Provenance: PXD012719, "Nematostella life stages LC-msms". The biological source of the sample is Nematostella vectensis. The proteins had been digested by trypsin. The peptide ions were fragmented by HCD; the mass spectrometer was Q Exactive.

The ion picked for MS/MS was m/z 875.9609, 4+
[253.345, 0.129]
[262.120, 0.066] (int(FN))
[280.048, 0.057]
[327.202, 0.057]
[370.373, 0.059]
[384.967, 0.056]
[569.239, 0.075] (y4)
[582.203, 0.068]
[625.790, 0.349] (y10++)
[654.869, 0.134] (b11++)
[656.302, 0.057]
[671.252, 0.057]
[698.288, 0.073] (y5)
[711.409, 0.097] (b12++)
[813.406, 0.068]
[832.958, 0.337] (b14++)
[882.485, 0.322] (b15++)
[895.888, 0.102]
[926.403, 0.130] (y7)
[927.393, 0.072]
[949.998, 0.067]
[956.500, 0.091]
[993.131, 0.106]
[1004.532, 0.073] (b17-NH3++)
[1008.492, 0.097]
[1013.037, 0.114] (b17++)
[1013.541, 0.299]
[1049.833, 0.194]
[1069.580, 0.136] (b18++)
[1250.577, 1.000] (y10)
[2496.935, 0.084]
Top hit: KLPVNHTIIYELQDVFNLLPNLDIEDFC(+57.02)K (probable)
Elemental formula: C161H250N38O47S | Calculated monoisotopic mass: 3499.8061 Da | Explained intensity: 63% | Protein: 26S proteasome non-ATPase regulatory subunit 7 (NEMVEDRAFT_v1g161920, A7RRK5)